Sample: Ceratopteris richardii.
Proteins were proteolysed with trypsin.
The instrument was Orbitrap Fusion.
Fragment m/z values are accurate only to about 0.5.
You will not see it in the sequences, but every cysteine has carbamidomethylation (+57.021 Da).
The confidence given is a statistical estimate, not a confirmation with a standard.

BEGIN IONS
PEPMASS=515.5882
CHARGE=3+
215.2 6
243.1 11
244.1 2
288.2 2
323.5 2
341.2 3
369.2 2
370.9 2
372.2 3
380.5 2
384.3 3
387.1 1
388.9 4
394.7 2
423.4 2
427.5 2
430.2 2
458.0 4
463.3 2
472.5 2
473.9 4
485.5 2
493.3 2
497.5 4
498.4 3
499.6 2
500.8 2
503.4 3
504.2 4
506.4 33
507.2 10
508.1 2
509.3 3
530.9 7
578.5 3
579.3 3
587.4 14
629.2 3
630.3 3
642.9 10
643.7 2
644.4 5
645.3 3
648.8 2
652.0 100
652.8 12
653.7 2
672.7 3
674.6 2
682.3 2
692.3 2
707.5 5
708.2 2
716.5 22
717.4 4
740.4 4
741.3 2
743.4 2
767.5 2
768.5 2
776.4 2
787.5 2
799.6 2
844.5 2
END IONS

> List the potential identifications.
LEEINWDHSFVR, probability 99%

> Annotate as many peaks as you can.
652.0 = y10(2+); 716.5 = y11(2+); 587.4 = y9(2+); 243.1 = b2; 642.9 = y10-H2O(2+); 530.9 = y8(2+); 215.2 = a2; 473.9 = y7(2+); 372.2 = b3